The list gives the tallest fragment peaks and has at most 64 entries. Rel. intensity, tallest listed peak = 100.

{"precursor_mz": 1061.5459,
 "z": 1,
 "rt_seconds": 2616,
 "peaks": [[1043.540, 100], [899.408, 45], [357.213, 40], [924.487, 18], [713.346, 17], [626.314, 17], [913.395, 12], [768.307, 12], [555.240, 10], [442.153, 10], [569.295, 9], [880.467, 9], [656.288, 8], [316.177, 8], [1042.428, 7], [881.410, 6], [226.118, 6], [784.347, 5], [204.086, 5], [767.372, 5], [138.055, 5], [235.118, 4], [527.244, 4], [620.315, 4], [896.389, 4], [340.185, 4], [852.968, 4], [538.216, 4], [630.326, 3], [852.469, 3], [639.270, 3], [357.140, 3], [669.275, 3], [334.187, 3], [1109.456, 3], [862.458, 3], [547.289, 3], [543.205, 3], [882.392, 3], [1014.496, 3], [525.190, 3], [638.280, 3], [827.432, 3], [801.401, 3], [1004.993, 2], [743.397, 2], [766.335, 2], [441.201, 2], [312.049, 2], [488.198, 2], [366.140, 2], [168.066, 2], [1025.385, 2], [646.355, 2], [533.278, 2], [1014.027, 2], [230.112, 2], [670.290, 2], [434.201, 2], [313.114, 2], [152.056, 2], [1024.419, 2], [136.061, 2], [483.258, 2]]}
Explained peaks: b2 at 235.118 | b3 at 334.187 | internal TGQF at 434.201 | internal PVTGQ at 483.258 | b6 at 620.315 | internal PVTGQF at 630.326 | b7 at 767.372 | y7 at 827.432 | a8 at 852.469 | b8-H2O at 862.458 | b8 at 880.467 | y8 at 924.487 | precursor-H2O at 1043.540
Possible sequences:
1. HPVTGQFLY 0.99
Modifications: none
Molecular formula: C51H72N12O13
Measured neutral mass: 1060.539 Da
Order not shown by the fragments: T4-Q6

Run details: Species: Homo sapiens. Sample conditions: strain: C1R.B*35:01; material: B-lymphoblastoid cells; genotype: transfected with HLA-B*35:01; treatment: uninfected; extract: HLA class I peptides immunopurified with W6/32 antibody; fraction: pool 9. Keep in mind that nobody digested this sample with a protease before measuring it. The mass spectrometer used for acquisition was Q Exactive.